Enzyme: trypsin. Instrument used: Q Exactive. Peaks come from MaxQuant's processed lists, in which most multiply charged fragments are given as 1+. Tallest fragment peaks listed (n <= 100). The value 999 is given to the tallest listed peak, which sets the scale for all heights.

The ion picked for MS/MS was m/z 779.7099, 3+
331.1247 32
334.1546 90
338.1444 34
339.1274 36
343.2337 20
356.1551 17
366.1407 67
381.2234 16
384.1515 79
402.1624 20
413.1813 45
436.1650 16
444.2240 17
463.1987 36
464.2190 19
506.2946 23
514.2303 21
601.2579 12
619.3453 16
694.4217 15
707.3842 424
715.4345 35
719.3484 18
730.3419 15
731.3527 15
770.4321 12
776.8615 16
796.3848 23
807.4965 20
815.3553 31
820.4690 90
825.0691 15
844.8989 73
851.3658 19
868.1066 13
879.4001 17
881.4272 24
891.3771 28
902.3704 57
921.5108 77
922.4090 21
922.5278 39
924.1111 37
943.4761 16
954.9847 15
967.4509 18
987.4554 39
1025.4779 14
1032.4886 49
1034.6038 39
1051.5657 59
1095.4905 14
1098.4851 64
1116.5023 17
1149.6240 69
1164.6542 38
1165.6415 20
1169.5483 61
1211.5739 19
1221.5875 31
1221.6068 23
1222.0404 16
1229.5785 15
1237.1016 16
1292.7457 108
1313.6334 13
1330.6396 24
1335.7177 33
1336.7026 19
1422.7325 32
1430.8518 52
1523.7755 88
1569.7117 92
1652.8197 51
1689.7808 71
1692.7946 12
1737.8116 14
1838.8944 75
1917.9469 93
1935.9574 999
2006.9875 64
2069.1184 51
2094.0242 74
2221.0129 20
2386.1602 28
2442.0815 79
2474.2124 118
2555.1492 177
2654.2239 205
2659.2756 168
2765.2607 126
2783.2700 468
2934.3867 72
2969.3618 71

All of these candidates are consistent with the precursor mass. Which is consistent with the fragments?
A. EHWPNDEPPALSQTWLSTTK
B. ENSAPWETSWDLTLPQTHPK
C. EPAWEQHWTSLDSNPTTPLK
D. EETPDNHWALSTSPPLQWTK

B. The matched b and y ions number 0 for A, 16 for B, 1 for C and 0 for D.

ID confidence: very strong, 99%
Peaks accounted for:
* 381.2234 = y3
* 707.3842 = y6
* 820.4690 = y7
* 921.5108 = y8
* 1034.6038 = y9
* 1149.6240 = y10
* 1335.7177 = y11
* 1422.7325 = y12
* 1523.7755 = y13
* 1652.8197 = y14
* 1838.8944 = y15
* 1935.9574 = y16
* 2006.9875 = y17
* 2094.0242 = y18
* 331.1247 = b3
* 402.1624 = b4
* 1917.9469 = y16-H2O
* 384.1515 = b4-H2O
* 413.1813 = int(PWE)
* 514.2303 = int(PWET)
* 601.2579 = int(PWETS)